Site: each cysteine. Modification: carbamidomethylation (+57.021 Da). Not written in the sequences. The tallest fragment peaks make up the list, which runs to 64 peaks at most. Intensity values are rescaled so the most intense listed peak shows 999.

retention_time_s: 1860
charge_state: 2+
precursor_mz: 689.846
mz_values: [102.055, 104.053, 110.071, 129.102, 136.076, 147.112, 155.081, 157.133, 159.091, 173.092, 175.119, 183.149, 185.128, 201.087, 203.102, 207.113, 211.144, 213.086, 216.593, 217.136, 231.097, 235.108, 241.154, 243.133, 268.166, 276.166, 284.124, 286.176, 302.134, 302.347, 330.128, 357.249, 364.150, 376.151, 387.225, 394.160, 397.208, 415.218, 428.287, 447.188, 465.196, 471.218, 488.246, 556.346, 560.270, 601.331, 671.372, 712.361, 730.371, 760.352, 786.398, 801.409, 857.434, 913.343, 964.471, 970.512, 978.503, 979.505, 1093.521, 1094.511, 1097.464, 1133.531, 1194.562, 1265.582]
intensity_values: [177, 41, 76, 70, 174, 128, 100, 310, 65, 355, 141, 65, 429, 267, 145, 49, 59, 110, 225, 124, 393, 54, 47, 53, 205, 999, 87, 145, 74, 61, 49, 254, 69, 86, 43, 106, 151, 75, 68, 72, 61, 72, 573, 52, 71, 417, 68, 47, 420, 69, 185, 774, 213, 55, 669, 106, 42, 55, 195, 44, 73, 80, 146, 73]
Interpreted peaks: 175.12 [y1], 276.17 [y2], 488.25 [y4], 601.33 [y5], 730.37 [y6], 801.41 [y7], 964.47 [y8], 1093.52 [y9], 1194.56 [y10], 185.13 [b2], 286.18 [b3], 415.22 [b4], 471.22 [y4-NH3], 712.36 [y6-H2O], 268.17 [b3-H2O], 397.21 [b4-H2O], 560.27 [b5-H2O], 760.35 [b7-H2O], 157.13 [a2], 387.23 [a4], 155.08 [internal AT-H2O], 173.09 [internal AT], 183.15 [internal LP-CO], 203.10 [internal TE-CO], 207.11 [internal YA-CO], 211.14 [internal LP], 213.09 [internal PD], 231.10 [internal TE], 235.11 [internal YA], 243.13 [internal EL], 284.12 [internal ATE-H2O], 302.13 [internal ATE], 364.15 [internal EYA], 376.15 [internal TEY-H2O], 394.16 [internal TEY], 465.20 [internal ATEY], 102.06 [Imm-E], 136.08 [Imm-Y]
Best match: LATEYAELPDTR, probability 0.99
Mods: none
Molecular formula: C60H95N15O22
Matched intensity: 76%
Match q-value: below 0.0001
Neutral mass: 1377.677 Da
Further peaks fit a co-eluting peptide: AEEMNSHNLAIADDQAPIK, charge 3, m/z 689.67; its peaks: 147.11 [y1], 201.09 [b2], 330.13 [b3], 357.25 [y3], 428.29 [y4], 556.35 [y5], 671.37 [y6], 786.40 [y7], 857.43 [y8], 913.34 [b8], 1097.46 [b10]

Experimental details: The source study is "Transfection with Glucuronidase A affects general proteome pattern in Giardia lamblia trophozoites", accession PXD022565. In terms of species, the sample is from Giardia duodenalis assemblage B. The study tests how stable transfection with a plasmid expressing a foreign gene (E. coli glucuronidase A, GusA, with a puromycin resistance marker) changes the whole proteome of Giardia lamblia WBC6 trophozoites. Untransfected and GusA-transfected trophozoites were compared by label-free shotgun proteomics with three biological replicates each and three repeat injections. The sample: strain: WBC6; material: trophozoites; genotype: wild type (untransfected); medium: modified TYI-S-33. Proteolysis was carried out with trypsin. Acquisition: HCD on Q Exactive HF.